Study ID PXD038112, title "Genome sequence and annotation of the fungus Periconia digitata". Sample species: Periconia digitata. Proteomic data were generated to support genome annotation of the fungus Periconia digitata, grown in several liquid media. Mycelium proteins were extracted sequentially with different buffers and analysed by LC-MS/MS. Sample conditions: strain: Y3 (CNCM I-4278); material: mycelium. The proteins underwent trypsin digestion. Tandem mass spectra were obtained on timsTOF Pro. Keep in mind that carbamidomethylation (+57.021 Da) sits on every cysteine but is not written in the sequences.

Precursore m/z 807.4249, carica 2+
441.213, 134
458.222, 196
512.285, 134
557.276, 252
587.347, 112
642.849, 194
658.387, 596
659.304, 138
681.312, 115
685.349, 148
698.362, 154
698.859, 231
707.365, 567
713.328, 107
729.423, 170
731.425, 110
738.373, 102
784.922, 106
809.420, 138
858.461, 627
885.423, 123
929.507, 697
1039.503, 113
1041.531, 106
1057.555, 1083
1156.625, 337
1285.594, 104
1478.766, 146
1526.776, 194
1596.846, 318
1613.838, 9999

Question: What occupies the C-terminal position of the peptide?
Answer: Lysine (K).

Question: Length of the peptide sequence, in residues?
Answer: Its length is 16 residues.

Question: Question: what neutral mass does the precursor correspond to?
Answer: It is 1612.835 Da, since (m/z − 1.00728) × 2 gives that value.

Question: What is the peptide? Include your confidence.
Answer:
  TVEQVQAEAAGASKPK (confident, 99%)

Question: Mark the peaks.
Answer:
458.222: b4
587.347: y6
642.849: y13^2
658.387: y7
685.349: b6
698.362: y14-H2O^2
698.859: y14-NH3^2
707.365: y14^2
729.423: y8
738.373: b7-H2O
858.461: y9
885.423: b8
929.507: y10
1057.555: y11
1156.625: y12
1613.838: parent

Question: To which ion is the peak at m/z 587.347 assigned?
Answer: That's y6 at m/z 587.347, in other words the last 6 residues (GASKPK), charge 1+.

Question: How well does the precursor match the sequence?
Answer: Error in ppm: -4.2 (calculated m/z 807.4283).

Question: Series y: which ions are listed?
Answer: y6, y7, y8, y9, y10, y11, y12, y13 and y14.

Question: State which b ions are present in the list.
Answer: b4, b6 and b8.